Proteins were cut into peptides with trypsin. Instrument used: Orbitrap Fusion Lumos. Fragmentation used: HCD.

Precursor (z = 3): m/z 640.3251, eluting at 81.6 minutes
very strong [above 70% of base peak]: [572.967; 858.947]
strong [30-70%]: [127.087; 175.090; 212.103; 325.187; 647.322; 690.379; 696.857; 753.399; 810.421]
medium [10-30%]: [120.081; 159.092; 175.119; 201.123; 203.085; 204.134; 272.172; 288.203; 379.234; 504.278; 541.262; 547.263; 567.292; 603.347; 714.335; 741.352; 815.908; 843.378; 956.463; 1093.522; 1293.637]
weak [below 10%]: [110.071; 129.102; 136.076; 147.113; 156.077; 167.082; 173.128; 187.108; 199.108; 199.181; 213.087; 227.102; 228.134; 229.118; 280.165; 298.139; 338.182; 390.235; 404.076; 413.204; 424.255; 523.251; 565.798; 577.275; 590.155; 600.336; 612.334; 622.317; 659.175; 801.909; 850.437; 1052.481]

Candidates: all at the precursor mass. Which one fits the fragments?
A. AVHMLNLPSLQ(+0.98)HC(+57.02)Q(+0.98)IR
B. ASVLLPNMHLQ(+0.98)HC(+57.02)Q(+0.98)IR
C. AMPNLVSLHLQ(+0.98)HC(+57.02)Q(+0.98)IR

C: AMPNLVSLHLQ(+0.98)HC(+57.02)Q(+0.98)IR. For the b and y ions, the match counts are 6 for A, 8 for B and 15 for C.

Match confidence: confident
Marked peaks:
ion	m/z
y14 2+	858.947
y14 3+	572.967
y13 2+	810.421
y11 2+	696.857
y10 2+	647.322
y12 2+	753.399
internal-PN	212.103
a2	175.090
internal-PNL	325.187
y7	956.463
y5	714.335
y2	288.203
y6	843.378
y8 2+	547.263
y8	1093.522
y1	175.119
y10	1293.637
internal-SL	201.123
b2	203.085
Imm-H	110.071
y4	577.275
y13-NH3 2+	801.909
internal-PNLV	424.255
y14-NH3 2+	850.437
internal-VS	187.108
internal-SL-CO	173.128
internal-NL	228.134
internal-SLH	338.182